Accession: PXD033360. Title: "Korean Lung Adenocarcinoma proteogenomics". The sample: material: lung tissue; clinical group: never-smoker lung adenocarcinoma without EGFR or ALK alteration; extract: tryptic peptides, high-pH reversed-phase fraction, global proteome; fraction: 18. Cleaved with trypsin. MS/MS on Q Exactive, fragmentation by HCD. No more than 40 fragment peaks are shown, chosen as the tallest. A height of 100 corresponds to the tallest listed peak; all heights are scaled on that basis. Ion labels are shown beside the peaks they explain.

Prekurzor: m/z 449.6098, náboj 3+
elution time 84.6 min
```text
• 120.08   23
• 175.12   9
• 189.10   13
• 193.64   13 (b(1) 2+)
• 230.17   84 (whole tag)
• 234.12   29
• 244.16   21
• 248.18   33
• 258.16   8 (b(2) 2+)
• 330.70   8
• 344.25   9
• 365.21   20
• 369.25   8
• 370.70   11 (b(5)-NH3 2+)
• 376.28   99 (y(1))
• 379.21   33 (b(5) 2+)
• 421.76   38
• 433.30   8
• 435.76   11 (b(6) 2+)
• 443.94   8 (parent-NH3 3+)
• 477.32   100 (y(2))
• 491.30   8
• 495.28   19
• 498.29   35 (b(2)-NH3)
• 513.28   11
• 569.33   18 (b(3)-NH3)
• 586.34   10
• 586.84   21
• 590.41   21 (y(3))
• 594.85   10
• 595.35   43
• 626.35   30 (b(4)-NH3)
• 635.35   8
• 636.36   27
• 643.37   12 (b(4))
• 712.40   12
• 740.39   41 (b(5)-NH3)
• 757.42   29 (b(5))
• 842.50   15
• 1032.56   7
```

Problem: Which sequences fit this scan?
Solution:
1. [+229.1629]-REAGNLTK[+229.1629] | 99%